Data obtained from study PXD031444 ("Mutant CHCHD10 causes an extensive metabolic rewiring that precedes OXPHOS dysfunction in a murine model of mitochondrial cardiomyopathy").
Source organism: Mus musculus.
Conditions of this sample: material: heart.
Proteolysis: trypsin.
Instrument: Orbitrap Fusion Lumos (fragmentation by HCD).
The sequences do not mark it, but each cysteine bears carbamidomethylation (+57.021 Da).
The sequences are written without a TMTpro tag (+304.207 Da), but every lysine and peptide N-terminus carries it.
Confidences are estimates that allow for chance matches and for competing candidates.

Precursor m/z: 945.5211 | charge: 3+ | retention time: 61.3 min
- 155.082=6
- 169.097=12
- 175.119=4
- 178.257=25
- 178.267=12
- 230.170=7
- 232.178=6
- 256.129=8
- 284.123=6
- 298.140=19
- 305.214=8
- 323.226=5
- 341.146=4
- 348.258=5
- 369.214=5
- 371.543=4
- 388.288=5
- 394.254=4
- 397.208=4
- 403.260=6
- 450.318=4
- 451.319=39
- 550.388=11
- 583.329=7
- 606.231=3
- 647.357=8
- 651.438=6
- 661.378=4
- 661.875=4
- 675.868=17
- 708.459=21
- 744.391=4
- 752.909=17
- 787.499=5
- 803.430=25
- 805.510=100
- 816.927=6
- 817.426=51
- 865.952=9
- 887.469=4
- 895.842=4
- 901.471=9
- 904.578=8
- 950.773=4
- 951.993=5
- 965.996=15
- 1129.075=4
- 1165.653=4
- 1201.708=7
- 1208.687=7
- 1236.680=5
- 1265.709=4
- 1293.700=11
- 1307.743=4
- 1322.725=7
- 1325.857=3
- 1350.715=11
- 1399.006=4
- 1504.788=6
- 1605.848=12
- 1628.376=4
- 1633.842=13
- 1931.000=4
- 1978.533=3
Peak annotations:
mz,ion
451.319,y1
550.388,y2
651.438,y3
708.459,y4
805.510,y5
403.260,y5²⁺
904.578,y6
1201.708,y9
1165.653,b7
583.329,b7²⁺
1236.680,b8
1293.700,b9
647.357,b9²⁺
1350.715,b10
675.868,b10²⁺
1504.788,b12
752.909,b12²⁺
1633.842,b13
817.426,b13²⁺
865.952,b14²⁺
901.471,b15²⁺
1931.000,b16
965.996,b16²⁺
787.499,y5-H2O
394.254,y5-H2O²⁺
744.391,b12-NH3²⁺
1208.687,a8
1265.709,a9
1322.725,a10
1605.848,a13
155.082,internal GP
169.097,internal PA
256.129,internal PGT
284.123,internal PGE
298.140,internal EPA
341.146,internal GPGE
397.208,internal PAEV
305.214,tag ion
Plausible peptides:
1) FRVLACNAGGPGEPAEVPGTVK	confident, 99%
Mods: only the fixed ones
Theoretical neutral mass: 2833.5406 Da
Matched intensity: 75%
Cleavages seen: 14 of 21
Source protein: Titin (Ttn, A2ASS6)